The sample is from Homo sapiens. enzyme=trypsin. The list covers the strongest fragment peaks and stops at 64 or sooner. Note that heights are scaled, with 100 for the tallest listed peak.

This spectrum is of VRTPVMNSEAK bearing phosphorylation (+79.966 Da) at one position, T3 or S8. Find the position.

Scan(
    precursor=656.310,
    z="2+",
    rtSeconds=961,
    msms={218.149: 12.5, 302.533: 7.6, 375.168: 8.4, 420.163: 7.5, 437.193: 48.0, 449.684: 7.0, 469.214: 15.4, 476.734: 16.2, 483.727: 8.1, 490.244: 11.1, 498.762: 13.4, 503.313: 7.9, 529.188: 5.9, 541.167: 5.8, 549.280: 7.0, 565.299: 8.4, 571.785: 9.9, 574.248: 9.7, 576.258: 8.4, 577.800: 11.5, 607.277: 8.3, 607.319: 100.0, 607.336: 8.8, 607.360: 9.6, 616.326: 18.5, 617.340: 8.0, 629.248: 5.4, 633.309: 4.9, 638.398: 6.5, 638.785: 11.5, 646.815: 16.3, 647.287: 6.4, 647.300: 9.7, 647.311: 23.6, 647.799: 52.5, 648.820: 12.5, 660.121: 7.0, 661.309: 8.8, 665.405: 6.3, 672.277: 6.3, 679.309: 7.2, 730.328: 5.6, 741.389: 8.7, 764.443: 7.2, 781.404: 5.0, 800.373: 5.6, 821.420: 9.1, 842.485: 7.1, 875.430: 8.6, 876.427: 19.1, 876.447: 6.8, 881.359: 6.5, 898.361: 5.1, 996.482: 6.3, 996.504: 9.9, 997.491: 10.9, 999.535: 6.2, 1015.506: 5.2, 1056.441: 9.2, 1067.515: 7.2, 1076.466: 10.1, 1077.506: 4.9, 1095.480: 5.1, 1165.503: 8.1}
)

VRT(ph)PVMNSEAK, with T3 as the site. A modification at T3 accounts for b3 at 437.193, y6 at 679.309 and y8 at 875.430, whereas one at S8 does not.

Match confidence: confident
Explained peaks: 607.319 is precursor-H3PO4++; 647.799 is precursor-NH3++; 437.193 is b3; 218.149 is y2; 1076.466 is b9-H2O; 996.504 is b9-H3PO4; 574.248 is b10-H2O++; 647.300 is precursor-H2O++; 1056.441 is y9; 875.430 is y8; 1165.503 is b10; 420.163 is b3-NH3; 679.309 is y6; 1067.515 is b10-H3PO4; 633.309 is b5